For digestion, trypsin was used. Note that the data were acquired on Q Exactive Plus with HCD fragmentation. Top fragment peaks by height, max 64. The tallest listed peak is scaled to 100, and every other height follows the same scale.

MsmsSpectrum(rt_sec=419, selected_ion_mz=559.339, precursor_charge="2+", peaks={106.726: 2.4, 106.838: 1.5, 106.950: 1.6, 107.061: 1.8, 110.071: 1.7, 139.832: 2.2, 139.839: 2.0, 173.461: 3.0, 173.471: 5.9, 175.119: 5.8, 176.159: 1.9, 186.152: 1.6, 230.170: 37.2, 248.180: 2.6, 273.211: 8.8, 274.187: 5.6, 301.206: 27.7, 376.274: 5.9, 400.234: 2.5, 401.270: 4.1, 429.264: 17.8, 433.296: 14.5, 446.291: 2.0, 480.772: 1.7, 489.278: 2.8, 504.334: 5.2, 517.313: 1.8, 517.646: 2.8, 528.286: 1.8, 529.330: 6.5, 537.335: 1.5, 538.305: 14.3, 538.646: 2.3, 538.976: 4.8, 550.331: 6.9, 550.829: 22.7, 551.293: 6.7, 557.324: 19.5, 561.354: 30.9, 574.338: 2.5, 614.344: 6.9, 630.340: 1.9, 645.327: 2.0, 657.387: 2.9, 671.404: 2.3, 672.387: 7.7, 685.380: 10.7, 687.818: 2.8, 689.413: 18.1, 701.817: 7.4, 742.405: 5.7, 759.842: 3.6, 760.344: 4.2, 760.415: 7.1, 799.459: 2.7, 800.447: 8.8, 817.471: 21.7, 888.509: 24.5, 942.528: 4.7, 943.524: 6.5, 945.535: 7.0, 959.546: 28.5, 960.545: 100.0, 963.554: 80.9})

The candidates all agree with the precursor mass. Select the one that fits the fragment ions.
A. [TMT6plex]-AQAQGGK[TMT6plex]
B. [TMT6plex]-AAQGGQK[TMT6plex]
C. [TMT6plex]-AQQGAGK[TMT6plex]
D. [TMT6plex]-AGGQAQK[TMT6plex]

Candidate C.

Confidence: 0.99
Ions assigned:
m/z 376.274: y1
m/z 433.296: y2
m/z 504.334: y3
m/z 561.354: y4
m/z 689.413: y5
m/z 817.471: y6
m/z 301.206: b1
m/z 429.264: b2
m/z 557.324: b3
m/z 614.344: b4
m/z 685.380: b5
m/z 742.405: b6
m/z 672.387: y5-17
m/z 800.447: y6-17
m/z 273.211: a1
m/z 401.270: a2
m/z 529.330: a3
m/z 657.387: a5
m/z 550.331: prec-18^2+
m/z 550.829: prec-17^2+
m/z 230.170: intact tag